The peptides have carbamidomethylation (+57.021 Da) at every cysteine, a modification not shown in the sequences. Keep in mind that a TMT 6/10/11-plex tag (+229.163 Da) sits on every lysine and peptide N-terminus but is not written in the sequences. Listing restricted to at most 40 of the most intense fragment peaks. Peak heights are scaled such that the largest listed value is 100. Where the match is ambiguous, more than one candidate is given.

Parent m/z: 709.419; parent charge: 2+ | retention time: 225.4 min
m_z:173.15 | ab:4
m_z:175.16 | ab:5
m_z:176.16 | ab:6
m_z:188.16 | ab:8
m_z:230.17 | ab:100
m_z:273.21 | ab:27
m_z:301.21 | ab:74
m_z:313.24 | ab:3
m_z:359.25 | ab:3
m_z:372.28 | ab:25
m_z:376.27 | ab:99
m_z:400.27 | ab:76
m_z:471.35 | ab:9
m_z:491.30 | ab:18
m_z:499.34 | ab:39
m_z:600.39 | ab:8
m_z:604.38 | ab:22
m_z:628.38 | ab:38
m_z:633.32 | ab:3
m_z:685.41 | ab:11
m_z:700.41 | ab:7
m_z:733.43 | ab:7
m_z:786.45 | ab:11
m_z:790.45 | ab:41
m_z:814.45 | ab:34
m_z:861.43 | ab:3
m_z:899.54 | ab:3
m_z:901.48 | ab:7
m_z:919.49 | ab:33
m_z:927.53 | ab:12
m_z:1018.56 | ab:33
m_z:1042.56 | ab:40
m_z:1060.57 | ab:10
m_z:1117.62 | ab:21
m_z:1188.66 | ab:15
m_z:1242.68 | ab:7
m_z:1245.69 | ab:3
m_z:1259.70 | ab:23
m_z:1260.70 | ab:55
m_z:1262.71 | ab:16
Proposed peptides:
1. AVVEGELDK - secure
Mods: only the fixed ones; Chemical formula: C57[13C]8H110N12[15N]2O20; Calculated mass: 1416.8230 Da; Backbone bonds with an ion: 8 of 8; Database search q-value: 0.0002; Taxon: Chlamydomonas reinhardtii; Measured neutral mass: 1416.823 Da; Stretches of unproven order: none
Fragment annotation: 376.27 y1, 491.30 y2, 604.38 y3, 733.43 y4, 790.45 y5, 919.49 y6, 1018.56 y7, 1117.62 y8, 301.21 b1, 400.27 b2, 499.34 b3, 628.38 b4, 685.41 b5, 814.45 b6, 927.53 b7, 1042.56 b8, 359.25 y1-NH3, 901.48 y6-H2O, 273.21 a1, 372.28 a2, 471.35 a3, 600.39 a4, 786.45 a6, 899.54 a7, 700.41 parent-H2O++, 230.17 tag ion

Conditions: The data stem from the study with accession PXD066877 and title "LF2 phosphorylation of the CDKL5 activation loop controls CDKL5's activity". The sample was taken from Chlamydomonas reinhardtii. Sample conditions: method: TMT 6-plex, Q Exactive Plus. The digestion used trypsin. Fragmentation method: HCD.